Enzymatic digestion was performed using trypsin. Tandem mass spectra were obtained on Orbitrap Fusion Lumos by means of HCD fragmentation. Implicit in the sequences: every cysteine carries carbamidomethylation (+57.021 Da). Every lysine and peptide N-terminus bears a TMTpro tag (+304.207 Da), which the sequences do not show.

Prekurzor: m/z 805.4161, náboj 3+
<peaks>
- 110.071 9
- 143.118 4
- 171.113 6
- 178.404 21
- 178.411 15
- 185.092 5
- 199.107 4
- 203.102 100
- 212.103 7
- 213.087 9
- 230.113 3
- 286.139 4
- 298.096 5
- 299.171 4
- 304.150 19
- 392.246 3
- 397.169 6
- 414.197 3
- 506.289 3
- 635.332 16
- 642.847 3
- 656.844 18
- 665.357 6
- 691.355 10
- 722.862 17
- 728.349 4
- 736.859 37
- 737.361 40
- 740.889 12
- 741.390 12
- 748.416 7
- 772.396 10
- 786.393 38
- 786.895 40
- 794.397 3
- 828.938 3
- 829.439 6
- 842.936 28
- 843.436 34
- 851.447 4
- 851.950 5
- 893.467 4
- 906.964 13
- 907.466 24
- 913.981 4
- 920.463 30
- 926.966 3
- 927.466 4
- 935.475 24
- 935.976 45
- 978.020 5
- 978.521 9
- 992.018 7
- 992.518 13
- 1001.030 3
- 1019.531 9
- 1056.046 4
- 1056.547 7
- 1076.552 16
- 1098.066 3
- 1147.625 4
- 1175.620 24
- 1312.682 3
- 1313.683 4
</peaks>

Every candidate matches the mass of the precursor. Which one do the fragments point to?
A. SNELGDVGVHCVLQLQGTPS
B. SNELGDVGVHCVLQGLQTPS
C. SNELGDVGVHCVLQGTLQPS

B.

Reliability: secure, 99%
Annotated peaks: 203.10 is y2+, 935.98 is b15++ isotope, 786.90 is b12++ isotope, 737.36 is b11++ isotope, 786.39 is b12++, 736.86 is b11++, 843.44 is b13++ isotope, 920.46 is b6+, 842.94 is b13++, 907.47 is b14++ isotope, 935.48 is b15++, 1175.62 is b9+, 304.15 is y3+, 656.84 is b10++, 635.33 is b3+, 1076.55 is b8+, 992.52 is b16++ isotope, 906.96 is b14++, 110.07 is imm(H), 1019.53 is b7+, 1056.55 is b17++ isotope, 748.42 is b4+, 992.02 is b16++, 212.10 is int(QT-H2O), 171.11 is int(LG), 298.10 is int(HC), 185.09 is y2-H2O+, 286.14 is y3-H2O+, 927.47 is b15-NH3++ isotope, 1147.63 is a9+, 143.12 is int(LG-CO), 1056.05 is b17++, 728.35 is b11-NH3++, 199.11 is int(TP), 299.17 is int(LQG), 1313.68 is b10+ isotope, 230.11 is int(QT), 414.20 is y4-H2O+, 1098.07 is b18-NH3++, 1312.68 is b10+, 926.97 is b15-NH3++, 506.29 is b2+, 392.25 is b1+